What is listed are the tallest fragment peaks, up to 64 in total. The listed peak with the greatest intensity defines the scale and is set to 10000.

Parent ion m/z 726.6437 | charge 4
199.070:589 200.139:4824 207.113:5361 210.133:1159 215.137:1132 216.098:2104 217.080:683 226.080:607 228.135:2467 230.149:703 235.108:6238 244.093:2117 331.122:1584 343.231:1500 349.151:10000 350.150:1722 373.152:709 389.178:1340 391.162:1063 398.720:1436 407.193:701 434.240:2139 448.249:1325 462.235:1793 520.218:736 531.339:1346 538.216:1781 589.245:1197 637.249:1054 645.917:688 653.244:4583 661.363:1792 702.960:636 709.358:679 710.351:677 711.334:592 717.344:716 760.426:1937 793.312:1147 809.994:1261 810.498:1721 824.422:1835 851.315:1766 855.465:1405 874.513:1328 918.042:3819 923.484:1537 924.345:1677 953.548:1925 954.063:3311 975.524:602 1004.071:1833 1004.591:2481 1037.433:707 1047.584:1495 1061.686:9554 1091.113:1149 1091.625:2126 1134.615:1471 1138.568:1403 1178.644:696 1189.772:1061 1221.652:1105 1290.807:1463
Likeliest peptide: YANLSSSSSTASESQLTKPGVIRPVPVK (99%)
PTMs: none; Theoretical neutral mass: 2902.5400 Da; Precursor mass error: +2.0 ppm; Share of listed intensity explained: 56%; Backbone bonds with an ion: 15 of 27; Source protein: Muscular LMNA-interacting protein (Mlip, Q5FW52); Organism: Mus musculus; Measured neutral mass: 2902.546 Da; Stretches of unproven order: Y1-A2, S14-L16, P19-V25, P26-K28
Assignments: 199.070 [internal-SE-H2O] | 200.139 [internal-NL-CO] | 207.113 [a2] | 215.137 [internal-LT] | 216.098 [internal-SQ] | 217.080 [internal-SE] | 228.135 [internal-NL] | 230.149 [internal-TK] | 235.108 [b2] | 343.231 [y3] | 349.151 [b3] | 462.235 [b4] | 531.339 [y10²⁺] | 645.917 [y12²⁺] | 809.994 [y15²⁺] | 810.498 [y15²⁺ M+1] | 874.513 [y16²⁺] | 918.042 [y17²⁺] | 953.548 [y18²⁺] | 1004.071 [y19²⁺] | 1047.584 [y20²⁺] | 1061.686 [y10] | 1091.113 [y21²⁺] | 1134.615 [y22²⁺] | 1189.772 [y11] | 1221.652 [y24²⁺] | 1290.807 [y12]

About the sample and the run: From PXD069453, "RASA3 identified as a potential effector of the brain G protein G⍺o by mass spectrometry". Organism(s): Mus musculus. Conditions of this sample: material: whole brain lysate immunoprecipitate; treatment: anti-Gαo IP, GTPγS; dose: 100 µM nucleotide; extract: gel plug in-gel tryptic digest. Protein cleavage by trypsin. Which instrument? Q Exactive Plus.